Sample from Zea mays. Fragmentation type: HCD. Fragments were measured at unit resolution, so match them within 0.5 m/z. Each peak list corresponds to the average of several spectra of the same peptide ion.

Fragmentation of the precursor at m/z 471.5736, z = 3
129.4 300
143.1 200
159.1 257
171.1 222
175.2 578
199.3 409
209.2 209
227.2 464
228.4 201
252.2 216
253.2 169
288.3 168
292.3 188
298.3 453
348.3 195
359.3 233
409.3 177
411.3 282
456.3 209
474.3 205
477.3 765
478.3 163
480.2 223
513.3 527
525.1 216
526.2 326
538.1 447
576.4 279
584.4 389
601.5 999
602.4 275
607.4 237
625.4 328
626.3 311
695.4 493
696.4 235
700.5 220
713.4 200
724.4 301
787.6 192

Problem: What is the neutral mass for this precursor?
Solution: Take the m/z, subtract 1.00728, multiply what remains by 3, and you get 1411.699 Da.

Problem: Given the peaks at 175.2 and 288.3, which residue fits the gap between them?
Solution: Taking the difference yields 113.1, in agreement with leucine or isoleucine (L/I), residue mass 113.1.

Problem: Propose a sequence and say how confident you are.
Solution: HNM(+15.99)GGLSVQNALR, probability 0.99

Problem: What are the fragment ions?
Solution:
y1 175.2
b2 252.2
y2 288.3
b7-H2O++ 348.3
y3 359.3
b4 or y4-NH3 456.3
b5 513.3
y5 601.5
y5 isotope 602.4
b7-H2O 695.4
b7-H2O isotope 696.4
y6 700.5
b7 713.4
y7 787.6

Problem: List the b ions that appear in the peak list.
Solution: b2, b5 and b7.

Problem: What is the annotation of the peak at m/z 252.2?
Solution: At m/z 252.2: b2, corresponding to the first 2 residues (HN), charge 1+.

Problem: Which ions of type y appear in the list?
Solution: y1, y2, y3, y5, y6 and y7.

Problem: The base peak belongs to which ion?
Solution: The peak at m/z 601.5 is the ion y5, which here means the last 5 residues (QNALR), charge 1+.